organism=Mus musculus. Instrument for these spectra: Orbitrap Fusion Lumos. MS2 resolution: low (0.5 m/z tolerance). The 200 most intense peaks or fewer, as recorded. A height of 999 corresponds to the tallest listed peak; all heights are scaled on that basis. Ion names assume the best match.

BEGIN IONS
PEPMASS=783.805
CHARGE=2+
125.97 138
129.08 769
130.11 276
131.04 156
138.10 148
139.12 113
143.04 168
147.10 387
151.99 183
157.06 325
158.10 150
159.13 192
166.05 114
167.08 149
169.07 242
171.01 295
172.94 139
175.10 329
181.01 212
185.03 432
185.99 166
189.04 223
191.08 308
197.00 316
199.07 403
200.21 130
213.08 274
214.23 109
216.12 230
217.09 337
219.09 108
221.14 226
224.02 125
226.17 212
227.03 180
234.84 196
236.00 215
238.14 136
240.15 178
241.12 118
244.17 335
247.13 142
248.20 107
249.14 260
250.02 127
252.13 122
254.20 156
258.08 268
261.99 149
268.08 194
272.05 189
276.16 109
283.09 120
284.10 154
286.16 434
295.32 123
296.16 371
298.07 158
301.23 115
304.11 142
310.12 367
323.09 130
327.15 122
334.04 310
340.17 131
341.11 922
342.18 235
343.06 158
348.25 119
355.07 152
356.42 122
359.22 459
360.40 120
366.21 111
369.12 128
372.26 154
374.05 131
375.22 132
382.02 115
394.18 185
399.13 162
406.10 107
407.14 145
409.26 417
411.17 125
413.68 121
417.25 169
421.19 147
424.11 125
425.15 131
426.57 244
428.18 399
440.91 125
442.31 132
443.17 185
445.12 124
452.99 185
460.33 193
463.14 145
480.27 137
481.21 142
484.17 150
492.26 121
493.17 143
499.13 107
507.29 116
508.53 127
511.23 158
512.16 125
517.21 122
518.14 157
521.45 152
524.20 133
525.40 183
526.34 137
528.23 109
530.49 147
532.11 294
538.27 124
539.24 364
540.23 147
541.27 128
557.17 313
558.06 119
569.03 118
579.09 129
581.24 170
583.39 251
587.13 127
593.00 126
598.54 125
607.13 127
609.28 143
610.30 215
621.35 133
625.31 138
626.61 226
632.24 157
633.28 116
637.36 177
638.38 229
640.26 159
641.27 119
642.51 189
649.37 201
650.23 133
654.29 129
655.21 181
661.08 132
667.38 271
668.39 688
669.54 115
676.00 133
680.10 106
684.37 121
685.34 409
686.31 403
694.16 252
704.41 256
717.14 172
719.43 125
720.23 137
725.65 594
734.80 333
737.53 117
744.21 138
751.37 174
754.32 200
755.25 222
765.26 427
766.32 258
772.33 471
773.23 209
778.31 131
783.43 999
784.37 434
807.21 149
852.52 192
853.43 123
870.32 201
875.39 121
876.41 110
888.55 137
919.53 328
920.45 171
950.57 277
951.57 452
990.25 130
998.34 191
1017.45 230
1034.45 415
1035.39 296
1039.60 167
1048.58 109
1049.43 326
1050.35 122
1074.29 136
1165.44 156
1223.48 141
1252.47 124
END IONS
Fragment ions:
ion	m/z
y1-H2O	129.08
y1	147.10
a2	189.04
b2-H2O	199.07
b2	217.09
a3	276.16
b3-H2O	286.16
b3	304.11
y3	359.22
y3 13C	360.40
a4	407.14
y4-H3PO4	428.18
b5-H2O	532.11
y5	655.21
y6-H3PO4	685.34
p-H3PO4²⁺	734.80
y7-H3PO4	772.33
y7-H3PO4 13C	773.23
y7	870.32
y8-H3PO4	919.53
y8-H3PO4 13C	920.45
y8	1017.45
y9-H3PO4	1034.45
y9-H3PO4 13C	1035.39
Shortlist:
#1 ESSMDFSKES[Phospho]PDK (prob. 99%)
Formula: C61H96N15O29PS | Calculated mass: 1565.5957 Da | Bond coverage: 7 of 12 | Residues the ladder does not order: E1-S2, M4-D5, S7-K8, E9-S10, P11-D12